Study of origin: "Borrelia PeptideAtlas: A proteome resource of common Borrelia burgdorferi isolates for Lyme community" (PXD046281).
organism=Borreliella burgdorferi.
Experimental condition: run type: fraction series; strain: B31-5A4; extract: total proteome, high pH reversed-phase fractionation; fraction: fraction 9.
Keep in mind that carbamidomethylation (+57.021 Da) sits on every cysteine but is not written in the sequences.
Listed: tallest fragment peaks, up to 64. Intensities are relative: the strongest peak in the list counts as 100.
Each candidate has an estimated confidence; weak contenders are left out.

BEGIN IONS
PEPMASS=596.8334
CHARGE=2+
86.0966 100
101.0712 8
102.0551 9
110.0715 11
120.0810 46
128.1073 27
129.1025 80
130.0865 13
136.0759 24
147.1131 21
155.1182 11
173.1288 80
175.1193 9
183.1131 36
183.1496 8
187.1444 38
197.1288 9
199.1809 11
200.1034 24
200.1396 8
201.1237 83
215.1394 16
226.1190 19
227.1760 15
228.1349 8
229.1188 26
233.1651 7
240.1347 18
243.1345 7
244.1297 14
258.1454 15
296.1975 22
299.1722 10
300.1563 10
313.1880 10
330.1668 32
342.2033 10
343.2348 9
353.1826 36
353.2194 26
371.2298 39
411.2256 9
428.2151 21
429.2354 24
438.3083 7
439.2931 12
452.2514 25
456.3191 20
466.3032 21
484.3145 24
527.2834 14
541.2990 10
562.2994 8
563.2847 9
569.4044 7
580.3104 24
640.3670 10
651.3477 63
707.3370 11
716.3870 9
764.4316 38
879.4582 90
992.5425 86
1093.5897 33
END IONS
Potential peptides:
1) SIGLLM(+15.99)TNTVK, probability 99%
Modifications: oxidation on M6; Cleavages seen: 5 of 10; Measured neutral mass: 1191.652 Da; Residues whose order the peaks leave open: S1-I2, M6-V10
Interpreted peaks:
86.10: L/I immonium
992.54: y9
201.12: b2
173.13: a2
129.10: y1-H2O
371.23: b4
183.11: b2-H2O
353.22: b4-H2O
484.31: b5
147.11: y1
466.30: b5-H2O
456.32: a5
240.13: b3-H2O
258.15: b3
130.09: y1-NH3
343.23: a4